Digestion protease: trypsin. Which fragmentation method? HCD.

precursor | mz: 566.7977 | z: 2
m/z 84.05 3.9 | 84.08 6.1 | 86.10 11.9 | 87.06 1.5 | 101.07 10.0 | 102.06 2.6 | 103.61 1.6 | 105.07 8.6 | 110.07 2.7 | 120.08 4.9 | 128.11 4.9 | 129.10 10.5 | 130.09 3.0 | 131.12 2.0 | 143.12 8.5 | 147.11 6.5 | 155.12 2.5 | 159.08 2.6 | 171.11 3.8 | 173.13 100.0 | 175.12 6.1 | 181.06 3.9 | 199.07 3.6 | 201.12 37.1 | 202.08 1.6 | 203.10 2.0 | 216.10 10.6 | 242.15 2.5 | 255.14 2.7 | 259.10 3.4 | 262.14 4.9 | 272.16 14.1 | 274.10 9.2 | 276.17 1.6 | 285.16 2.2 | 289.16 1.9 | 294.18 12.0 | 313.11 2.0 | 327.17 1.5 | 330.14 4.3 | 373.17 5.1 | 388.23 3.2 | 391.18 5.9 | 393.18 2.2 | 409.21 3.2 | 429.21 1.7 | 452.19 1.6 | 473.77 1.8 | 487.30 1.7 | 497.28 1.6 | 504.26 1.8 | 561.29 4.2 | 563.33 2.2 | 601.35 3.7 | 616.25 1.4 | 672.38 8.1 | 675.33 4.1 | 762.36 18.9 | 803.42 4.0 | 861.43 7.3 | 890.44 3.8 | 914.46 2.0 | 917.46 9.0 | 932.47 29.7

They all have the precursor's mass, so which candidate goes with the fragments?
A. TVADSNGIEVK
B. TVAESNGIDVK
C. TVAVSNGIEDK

C
Matched b and y ions per candidate: 5 for A, 5 for B and 11 for C.

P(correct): 0.99
Assignments:
mz,ion
173.13,a2
201.12,b2
932.47,y9
762.36,y7
272.16,b3
86.10,imm L/I
129.10,y1-H2O
143.12,internal VA-CO
861.43,y8
147.11,y1
84.08,imm K-NH3
391.18,y3
373.17,y3-H2O
262.14,y2
561.29,y5
675.33,y6
84.05,imm E-H2O
171.11,internal VA
259.10,internal SNG
130.09,y1-NH3
102.06,imm E
285.16,internal NGI
914.46,y9-H2O
504.26,y4
202.08,internal SN
87.06,imm N